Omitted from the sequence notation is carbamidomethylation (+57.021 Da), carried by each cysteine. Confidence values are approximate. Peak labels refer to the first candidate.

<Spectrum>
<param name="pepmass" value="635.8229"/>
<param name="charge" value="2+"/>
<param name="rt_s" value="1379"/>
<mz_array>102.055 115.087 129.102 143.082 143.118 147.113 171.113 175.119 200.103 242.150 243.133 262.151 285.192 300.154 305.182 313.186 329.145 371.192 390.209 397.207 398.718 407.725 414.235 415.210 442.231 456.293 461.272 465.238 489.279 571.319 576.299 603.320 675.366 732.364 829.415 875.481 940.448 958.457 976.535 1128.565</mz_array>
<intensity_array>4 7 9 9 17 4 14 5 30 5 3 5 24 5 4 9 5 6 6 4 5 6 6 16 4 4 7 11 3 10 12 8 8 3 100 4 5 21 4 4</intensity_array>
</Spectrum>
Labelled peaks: 175.119: y1, 262.151: y2, 390.209: y3, 489.279: y4, 603.320: y5, 732.364: y6, 829.415: y7, 415.210: y7²⁺, 958.457: y8, 1128.565: y10, 143.082: b2, 200.103: b3, 313.186: b4, 442.231: b5, 940.448: y8-H2O, 115.087: a2, 285.192: a4, 414.235: a5, 143.118: internal GL-CO, 171.113: internal GL, 242.150: internal AGL, 243.133: internal LE, 300.154: internal GLE, 371.192: internal AGLE, 397.207: internal GLEP, 102.055: immonium E
Candidates, best first:
1. AAGLEPENVQSR (confidence 0.99)
Modifications: none; Formula: C52H87N17O20; Calculated monoisotopic mass: 1269.6313 Da; Share of listed intensity explained: 78%; Stretches of unproven order: none

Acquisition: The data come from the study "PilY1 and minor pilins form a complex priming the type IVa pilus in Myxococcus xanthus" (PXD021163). Material from Myxococcus xanthus DK 1622 was analysed. Experimental condition: strain: DK1622 derivative. The enzyme used for digestion was trypsin. Instrument: Q Exactive.